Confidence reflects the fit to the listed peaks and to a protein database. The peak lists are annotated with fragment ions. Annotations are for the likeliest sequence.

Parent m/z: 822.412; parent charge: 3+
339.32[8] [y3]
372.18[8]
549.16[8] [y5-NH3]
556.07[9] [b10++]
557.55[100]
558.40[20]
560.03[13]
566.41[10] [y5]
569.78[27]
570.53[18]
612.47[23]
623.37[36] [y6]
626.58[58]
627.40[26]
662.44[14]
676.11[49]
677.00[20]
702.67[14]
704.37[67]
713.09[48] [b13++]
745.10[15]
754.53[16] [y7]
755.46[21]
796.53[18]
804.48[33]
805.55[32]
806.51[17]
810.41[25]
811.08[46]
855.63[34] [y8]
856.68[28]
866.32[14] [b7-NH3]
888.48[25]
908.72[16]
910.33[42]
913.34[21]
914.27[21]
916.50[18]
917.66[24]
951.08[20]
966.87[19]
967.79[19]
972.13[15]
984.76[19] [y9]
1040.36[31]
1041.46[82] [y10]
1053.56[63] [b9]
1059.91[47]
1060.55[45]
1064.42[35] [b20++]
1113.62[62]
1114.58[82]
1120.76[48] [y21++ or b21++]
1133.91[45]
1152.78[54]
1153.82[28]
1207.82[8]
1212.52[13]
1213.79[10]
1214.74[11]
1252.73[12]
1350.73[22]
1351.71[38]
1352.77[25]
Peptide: QPDHYLEAVGSNLGETMGNIIAK[+8.0142] [0.99]
Molecular formula: C100[13C]6H169N27[15N]2O36S | Intensity explained: 23% | Cleavages seen: 9 of 22 | Precursor neutral mass: 2464.214 Da | Order not shown by the fragments: Q1-V9, S11-L13, N19-I20, I21-K23

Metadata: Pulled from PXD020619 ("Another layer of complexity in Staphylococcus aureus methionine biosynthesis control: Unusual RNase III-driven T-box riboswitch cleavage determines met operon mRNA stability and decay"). Organism(s): Staphylococcus aureus subsp. aureus str. Newman. The sample: strain: Newman; material: cells; medium: chemically defined medium without methionine; treatment: methionine addition after methionine deprivation; dose: 10 mM methionine. Proteins were subjected to digestion with trypsin. The fragment scans are low resolution (about ±0.5 m/z).